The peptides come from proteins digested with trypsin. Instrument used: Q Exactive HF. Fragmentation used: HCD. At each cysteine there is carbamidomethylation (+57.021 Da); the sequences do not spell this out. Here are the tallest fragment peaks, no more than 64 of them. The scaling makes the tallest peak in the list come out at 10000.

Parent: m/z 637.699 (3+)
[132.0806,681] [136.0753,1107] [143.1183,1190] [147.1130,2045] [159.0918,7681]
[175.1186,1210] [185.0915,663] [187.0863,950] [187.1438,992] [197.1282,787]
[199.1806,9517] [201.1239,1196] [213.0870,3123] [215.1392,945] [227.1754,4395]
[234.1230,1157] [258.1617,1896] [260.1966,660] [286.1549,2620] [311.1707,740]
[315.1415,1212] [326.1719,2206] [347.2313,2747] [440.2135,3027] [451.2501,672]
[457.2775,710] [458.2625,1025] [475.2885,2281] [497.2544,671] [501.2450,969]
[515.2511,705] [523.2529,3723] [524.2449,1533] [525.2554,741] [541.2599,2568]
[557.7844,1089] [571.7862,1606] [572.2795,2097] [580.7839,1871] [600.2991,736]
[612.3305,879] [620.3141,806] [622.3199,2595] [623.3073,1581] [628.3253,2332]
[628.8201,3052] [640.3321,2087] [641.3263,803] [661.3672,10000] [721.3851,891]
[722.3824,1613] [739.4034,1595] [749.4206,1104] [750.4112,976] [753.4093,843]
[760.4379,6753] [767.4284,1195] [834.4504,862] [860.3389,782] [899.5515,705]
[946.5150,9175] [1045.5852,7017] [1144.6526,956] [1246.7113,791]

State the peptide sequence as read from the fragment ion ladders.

The 3+ precursor ion, m/z 637.699, has neutral mass 1910.075 Da.

In the y series, reading runs from the C-terminus and begins at water plus a proton (19.018):
y1 147.1130: +128.0952 = K
y2 260.1966: +113.0836 = L/I
y3 347.2313: +87.0347 = S
y4 475.2885: +128.0572 = Q
y5 661.3672: +186.0787 = W
y6 760.4379: +99.0707 = V
y7 946.5150: +186.0771 = W
y8 1045.5852: +99.0702 = V
y9 1144.6526: +99.0674 = V
From the last y ion to the intact peptide (MH+): 766.43 = a gap (residues unknown)

Reading from the N-terminal end, the b series starts at a proton (1.007):
b2 227.1754: +226.1681 = maybe L/I + L/I
b(n) 767.4284: +540.2530 = a gap (residues unknown)

Sequence with mass gaps: [226.1681 Da][540.2530 Da]VVWVWQSLK. L is written for L/I.

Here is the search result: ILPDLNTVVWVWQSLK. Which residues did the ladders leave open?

IL accounts for the 226.1681 gap (calc. 226.168).
PDLNT accounts for the 540.2530 gap (calc. 540.254).
Peptide mass: 1910.067 Da (calculated).

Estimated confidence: firm, 99%
Labelled peaks: y1 (147.1130) | W immonium (159.0918) | int. PD-CO (185.0915) | a2 (199.1806) | int. TV (201.1239) | int. PD (213.0870) | b2 (227.1754) | int. VW-CO (258.1617) | y2 (260.1966) | int. VW (286.1549) | int. LPD (326.1719) | y3 (347.2313) | int. PDLN (440.2135) | y4-H2O (457.2775) | y4-NH3 (458.2625) | y4 (475.2885) | int. VWQS (501.2450) | int. PDLNT (541.2599) | int. PDLNTV (640.3321) | y5 (661.3672) | b7-H2O (749.4206) | b7-NH3 (750.4112) | y6 (760.4379) | b7 (767.4284) | y14-NH3²⁺ (834.4504) | y7 (946.5150) | y8 (1045.5852) | y9 (1144.6526)